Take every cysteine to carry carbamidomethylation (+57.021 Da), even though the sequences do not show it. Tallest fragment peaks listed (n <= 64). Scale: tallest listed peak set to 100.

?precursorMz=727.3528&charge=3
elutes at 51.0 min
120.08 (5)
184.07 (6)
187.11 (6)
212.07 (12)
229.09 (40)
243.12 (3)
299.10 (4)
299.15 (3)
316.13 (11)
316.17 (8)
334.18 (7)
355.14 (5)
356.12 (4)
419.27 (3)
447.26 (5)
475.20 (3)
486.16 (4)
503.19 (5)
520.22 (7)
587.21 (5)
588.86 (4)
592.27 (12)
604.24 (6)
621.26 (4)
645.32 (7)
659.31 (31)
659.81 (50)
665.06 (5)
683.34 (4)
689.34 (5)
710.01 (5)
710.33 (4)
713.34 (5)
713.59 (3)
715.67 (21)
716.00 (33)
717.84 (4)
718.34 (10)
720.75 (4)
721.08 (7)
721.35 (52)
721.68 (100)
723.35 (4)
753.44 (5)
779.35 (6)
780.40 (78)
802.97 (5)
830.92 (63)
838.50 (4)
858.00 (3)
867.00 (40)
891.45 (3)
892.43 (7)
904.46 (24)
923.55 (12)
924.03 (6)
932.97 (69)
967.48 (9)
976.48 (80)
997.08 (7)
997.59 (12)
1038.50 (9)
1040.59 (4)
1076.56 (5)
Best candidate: NNSGFTPADTVAIIFCSTHK, probability 0.90
Modifications: only the fixed ones; Elemental formula: C95H146N26O31S; Calculated mass: 2179.0368 Da; Intensity explained: 62%; Bond coverage: 9 of 19; Measured neutral mass: 2179.037 Da; Order not shown by the fragments: P7-V11, A12-I13, F15-K20
Marked peaks: 779.35 is y6+, 892.43 is y7+, 1076.56 is y9+, 780.40 is y14++, 830.92 is y15++, 904.46 is y16++, 932.97 is y17++, 976.48 is y18++, 689.34 is y19+++, 229.09 is b2+, 316.13 is b3+, 520.22 is b5+, 621.26 is b6+, 723.35 is y13-NH3++, 967.48 is y18-H2O++, 212.07 is b2-NH3+, 299.10 is b3-NH3+, 355.14 is b4-H2O+, 356.12 is b4-NH3+, 503.19 is b5-NH3+, 604.24 is b6-NH3+, 721.35 is precursor-H2O+++, 721.68 is precursor-NH3+++, 120.08 is imm F

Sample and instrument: Sample conditions: run type: standard. Fragmentation type: HCD. Origin: chemical peptide synthesis.